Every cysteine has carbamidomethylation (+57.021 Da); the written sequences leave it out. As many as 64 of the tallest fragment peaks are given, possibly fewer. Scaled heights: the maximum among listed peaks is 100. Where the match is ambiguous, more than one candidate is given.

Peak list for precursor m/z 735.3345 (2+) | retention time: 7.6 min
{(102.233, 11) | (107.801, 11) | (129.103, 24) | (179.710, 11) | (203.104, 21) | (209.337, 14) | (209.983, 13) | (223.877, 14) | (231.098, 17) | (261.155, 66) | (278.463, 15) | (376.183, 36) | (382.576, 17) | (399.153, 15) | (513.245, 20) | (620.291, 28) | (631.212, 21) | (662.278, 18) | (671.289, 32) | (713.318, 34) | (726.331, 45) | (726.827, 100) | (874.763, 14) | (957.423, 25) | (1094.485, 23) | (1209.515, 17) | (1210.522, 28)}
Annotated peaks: 129.103 y1-H2O | 203.104 a2 | 231.098 b2 | 261.155 y3 | 376.183 y4 | 513.245 y5 | 620.291 y11++ | 662.278 b12++ | 726.331 precursor-H2O++ | 726.827 precursor-NH3++ | 957.423 b8 | 1094.485 b9 | 1209.515 b10
ID: TEEERTPNHDGGK, probability 0.90
Modifications: none
Molecular formula: C58H92N20O25
Precursor mass error: +0.1 ppm
Intensity explained: 64%
Cleavages seen: 5 of 12
Taxon: Mus musculus

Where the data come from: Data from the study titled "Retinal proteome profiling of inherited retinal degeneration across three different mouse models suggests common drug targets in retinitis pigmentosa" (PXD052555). Sampled organism(s): Mus musculus. The digestion used trypsin. MS/MS on Q Exactive, fragmentation by HCD.